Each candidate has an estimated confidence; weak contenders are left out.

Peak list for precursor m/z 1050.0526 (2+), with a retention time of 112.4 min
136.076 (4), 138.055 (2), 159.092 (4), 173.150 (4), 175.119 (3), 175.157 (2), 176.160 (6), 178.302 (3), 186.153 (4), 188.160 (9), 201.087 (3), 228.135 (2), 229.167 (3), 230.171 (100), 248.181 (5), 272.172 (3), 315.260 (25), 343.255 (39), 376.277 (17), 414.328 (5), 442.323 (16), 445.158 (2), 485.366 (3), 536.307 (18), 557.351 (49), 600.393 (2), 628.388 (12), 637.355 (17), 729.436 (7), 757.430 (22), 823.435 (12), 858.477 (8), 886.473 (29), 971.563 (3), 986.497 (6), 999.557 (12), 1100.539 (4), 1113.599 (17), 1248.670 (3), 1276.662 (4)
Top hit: (tmt)-LVDAEELNYWTC(cam)K(tmt), probability 0.99
Monoisotopic mass: 2098.0811 Da
Intensity explained: 90%
Species: Mus musculus
Labelled peaks:
136.076 4 immonium Y
138.055 2 none
159.092 4 immonium W
173.150 4 none
175.119 3 none
175.157 2 none
176.160 6 none
178.302 3 none
186.153 4 none
188.160 9 none
201.087 3 internal AE
228.135 2 internal LN
229.167 3 none
230.171 100 tag ion
248.181 5 none
272.172 3 none
315.260 25 a1+
343.255 39 b1+
376.277 17 y1+
414.328 5 a2+
442.323 16 b2+
445.158 2 internal DAEE
485.366 3 none
536.307 18 y2+
557.351 49 b3+
600.393 2 a4+
628.388 12 b4+
637.355 17 y3+
729.436 7 a5+
757.430 22 b5+
823.435 12 y4+
858.477 8 a6+
886.473 29 b6+
971.563 3 a7+
986.497 6 y5+
999.557 12 b7+
1100.539 4 y6+
1113.599 17 b8+
1248.670 3 a9+
1276.662 4 b9+

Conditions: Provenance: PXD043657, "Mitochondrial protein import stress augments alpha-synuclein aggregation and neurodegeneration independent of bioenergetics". Sample species: Mus musculus. Conditions of this sample: material: spinal cord, Triton X-100 insoluble fraction; extract: 0.5% Triton X-100 insoluble fraction. The protein sample was treated with trypsin for digestion. Acquisition instrument: Orbitrap Fusion Lumos.